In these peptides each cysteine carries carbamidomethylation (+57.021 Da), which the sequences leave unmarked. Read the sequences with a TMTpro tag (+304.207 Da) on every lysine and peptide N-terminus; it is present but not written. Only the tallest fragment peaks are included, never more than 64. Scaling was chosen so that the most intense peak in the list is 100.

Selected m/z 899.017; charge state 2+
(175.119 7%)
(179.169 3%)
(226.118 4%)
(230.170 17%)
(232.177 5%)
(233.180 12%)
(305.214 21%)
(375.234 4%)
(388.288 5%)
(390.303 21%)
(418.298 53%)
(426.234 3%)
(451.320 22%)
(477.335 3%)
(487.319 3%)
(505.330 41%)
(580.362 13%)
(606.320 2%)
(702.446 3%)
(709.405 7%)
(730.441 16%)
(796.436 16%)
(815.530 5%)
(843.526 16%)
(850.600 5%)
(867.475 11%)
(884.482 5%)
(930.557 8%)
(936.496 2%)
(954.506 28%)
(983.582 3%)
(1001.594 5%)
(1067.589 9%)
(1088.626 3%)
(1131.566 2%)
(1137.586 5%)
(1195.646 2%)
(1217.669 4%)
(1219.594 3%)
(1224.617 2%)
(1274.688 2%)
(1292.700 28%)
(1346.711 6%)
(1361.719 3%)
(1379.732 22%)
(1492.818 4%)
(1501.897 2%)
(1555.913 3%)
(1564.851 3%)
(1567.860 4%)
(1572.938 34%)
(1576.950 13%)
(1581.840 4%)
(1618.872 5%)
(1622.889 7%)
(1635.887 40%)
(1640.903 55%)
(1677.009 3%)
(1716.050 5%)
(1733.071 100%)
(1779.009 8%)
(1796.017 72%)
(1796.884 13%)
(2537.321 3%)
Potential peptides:
1) ISPQISASEEK | 99%
PTMs: only the fixed ones; Chemical formula: C66[13C]14H135N15[15N]4O26; Bond coverage: 10 of 10; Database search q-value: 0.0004; Stretches of unproven order: none
Ions assigned: b1 418.298; b2 505.330; y6 954.506; y9 1292.700; y10 1379.732; y1 451.320; a1 390.303; whole tag 305.214; b4 730.441; y4 796.436; b5 843.526; y2 580.362; y5 867.475; y7 1067.589; b6 930.557; y3 709.405; b10 1346.711; a5 815.530; b7 1001.594; b9 1217.669; internal PQ 226.118; internal SPQI 426.234; b2-H2O 487.319; a4 702.446; b7-H2O 983.582; b8 1088.626; a2 477.335; y10-H2O 1361.719; y9-H2O 1274.688; y6-H2O 936.496; y8 1195.646

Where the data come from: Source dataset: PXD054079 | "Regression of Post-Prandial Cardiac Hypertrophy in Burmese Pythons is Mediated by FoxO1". Sample: Python bivittatus. Conditions of this sample: material: heart ventricle tissue; mixed: pooled feeding timepoints (TMT multiplex). The digest was prepared with trypsin. What were the spectra measured on? Q Exactive HF-X. Processing: isotope clusters collapsed and converted to charge 1; other peaks left as measured.